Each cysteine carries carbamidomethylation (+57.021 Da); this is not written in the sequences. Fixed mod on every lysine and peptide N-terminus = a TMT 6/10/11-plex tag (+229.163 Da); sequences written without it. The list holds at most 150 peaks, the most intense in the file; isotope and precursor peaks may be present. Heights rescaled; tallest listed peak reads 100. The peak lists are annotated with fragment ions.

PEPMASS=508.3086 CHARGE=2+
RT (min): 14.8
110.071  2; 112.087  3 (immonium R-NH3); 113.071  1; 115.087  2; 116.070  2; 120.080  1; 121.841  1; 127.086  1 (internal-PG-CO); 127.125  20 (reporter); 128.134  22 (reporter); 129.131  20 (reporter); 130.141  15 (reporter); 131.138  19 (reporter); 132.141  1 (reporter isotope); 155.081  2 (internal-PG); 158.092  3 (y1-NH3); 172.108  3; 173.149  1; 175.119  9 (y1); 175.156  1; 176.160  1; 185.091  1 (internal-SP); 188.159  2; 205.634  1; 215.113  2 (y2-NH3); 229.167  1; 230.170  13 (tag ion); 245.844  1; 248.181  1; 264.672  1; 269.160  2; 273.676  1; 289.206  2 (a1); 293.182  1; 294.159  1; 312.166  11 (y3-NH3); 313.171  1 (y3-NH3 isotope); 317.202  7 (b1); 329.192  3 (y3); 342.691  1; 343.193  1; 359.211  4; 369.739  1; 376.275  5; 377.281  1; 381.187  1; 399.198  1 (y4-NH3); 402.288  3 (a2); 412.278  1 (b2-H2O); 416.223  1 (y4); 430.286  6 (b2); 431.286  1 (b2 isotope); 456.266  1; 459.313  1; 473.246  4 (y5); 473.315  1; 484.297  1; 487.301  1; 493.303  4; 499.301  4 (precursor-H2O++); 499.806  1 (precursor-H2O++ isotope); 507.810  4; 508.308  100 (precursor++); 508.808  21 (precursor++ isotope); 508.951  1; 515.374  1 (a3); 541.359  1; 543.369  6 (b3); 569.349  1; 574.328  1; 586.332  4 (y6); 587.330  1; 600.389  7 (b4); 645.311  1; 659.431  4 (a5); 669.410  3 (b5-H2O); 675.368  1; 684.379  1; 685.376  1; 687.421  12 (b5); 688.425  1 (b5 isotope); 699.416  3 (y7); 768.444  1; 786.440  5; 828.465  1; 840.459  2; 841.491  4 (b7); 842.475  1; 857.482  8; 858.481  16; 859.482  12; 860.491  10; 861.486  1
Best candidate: SIIGSPGR, 90% / SLLGSPGR, 10%
Monoisotopic mass: 1014.6025 Da
Intensity explained: 75%
Order not shown by the fragments: P6-G7

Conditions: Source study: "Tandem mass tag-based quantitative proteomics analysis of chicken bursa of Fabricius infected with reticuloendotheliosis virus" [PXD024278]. The origin of the sample is Gallus gallus. Sample conditions: strain: specific-pathogen-free chicken; material: bursa of Fabricius; fraction: 5. The protease here was trypsin. MS2 spectra: HCD, acquired on Q Exactive Plus.